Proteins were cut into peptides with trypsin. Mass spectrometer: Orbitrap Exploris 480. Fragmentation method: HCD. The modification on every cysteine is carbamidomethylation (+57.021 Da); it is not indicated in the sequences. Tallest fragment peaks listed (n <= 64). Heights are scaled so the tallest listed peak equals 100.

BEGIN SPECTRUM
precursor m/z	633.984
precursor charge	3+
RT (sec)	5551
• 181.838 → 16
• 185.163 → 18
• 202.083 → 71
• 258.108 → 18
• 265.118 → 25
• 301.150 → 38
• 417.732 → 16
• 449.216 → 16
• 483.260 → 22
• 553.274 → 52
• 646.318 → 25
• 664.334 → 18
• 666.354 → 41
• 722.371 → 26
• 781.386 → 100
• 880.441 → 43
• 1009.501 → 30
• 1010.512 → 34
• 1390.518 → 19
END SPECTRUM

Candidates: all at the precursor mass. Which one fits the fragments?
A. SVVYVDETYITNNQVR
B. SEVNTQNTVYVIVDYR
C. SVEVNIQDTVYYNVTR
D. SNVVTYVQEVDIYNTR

D. Compare the matched b and y ions: 0 for A, 0 for B, 0 for C and 8 for D.

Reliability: confident, 99%
Peaks accounted for: {"202.083": "b2", "258.108": "int. QE", "265.118": "int. TY", "301.150": "b3", "483.260": "b5-H2O", "553.274": "y4", "646.318": "b6-H2O", "664.334": "b6", "666.354": "y5", "781.386": "y6", "880.441": "y7", "1009.501": "y8", "1010.512": "y8 iso1"}